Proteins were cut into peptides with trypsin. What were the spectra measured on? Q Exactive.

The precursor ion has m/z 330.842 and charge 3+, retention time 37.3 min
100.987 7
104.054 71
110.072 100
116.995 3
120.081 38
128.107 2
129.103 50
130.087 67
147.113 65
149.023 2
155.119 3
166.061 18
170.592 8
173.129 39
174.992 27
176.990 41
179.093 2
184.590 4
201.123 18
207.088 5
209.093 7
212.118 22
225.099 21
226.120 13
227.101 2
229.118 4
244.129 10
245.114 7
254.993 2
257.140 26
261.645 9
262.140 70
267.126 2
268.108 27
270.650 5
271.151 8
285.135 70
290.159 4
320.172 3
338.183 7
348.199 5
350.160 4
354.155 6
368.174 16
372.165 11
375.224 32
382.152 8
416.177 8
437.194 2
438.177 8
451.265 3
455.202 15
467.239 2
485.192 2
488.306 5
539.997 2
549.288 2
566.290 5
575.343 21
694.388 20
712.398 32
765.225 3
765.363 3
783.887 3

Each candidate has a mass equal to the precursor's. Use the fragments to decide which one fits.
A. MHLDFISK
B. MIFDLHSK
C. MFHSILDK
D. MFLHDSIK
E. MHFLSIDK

The answer is C. Matching the b and y ions to the spectrum gives 1 for A, 1 for B, 7 for C, 2 for D and 5 for E.

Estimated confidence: firm
Fragment annotation: y1 at 147.113, y2 at 262.140, y3 at 375.224, y4 at 488.306, y5 at 575.343, y6 at 712.398, b3 at 416.177, y1-H2O at 129.103, y1-NH3 at 130.087, y2-H2O at 244.129, y2-NH3 at 245.114, y6-H2O at 694.388, b4-H2O at 485.192, internal SI-CO at 173.129, internal SI at 201.123, internal HS-H2O at 207.088, internal HS at 225.099, internal LD at 229.118, internal FH-CO at 257.140, internal FH at 285.135, internal HSI-H2O at 320.172, internal HSI at 338.183, internal FHS-H2O at 354.155, internal FHS at 372.165, internal HSIL at 451.265, immonium M at 104.054, immonium H at 110.072, immonium F at 120.081